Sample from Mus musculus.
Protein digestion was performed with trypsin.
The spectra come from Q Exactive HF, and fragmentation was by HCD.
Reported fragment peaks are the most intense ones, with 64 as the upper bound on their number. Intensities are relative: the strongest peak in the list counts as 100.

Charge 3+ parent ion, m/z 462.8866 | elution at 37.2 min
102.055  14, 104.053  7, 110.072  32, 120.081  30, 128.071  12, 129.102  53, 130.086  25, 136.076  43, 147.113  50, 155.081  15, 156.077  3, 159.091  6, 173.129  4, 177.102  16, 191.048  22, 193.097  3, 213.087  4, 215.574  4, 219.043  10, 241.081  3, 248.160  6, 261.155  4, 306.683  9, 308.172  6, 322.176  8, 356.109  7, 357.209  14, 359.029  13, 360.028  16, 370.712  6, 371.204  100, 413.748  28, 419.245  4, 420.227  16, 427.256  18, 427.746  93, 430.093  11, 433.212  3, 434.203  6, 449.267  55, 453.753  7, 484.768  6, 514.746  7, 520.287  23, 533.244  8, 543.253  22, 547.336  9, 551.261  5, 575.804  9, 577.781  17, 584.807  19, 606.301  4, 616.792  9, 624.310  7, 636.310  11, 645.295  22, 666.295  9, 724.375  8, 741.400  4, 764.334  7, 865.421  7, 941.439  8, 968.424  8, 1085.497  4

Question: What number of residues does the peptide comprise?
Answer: 13 residues long.

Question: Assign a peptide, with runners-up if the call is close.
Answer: DCEAEVRAAASHK, 99%

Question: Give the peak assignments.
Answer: 102.055 is immonium E; 110.072 is immonium H; 129.102 is y1-H2O+; 130.086 is y1-NH3+; 147.113 is y1+; 177.102 is y3-H2O++; 191.048 is a2+; 219.043 is b2+; 370.712 is y7++; 371.204 is y3+; 484.768 is y9++; 520.287 is y10++; 575.804 is y11-H2O++; 584.807 is y11++; 636.310 is y12++

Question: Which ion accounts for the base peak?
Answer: For m/z 371.204, the assignment is y3+: the last 3 residues (SHK), charge 1+.

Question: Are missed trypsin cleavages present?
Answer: 1 missed: after R7.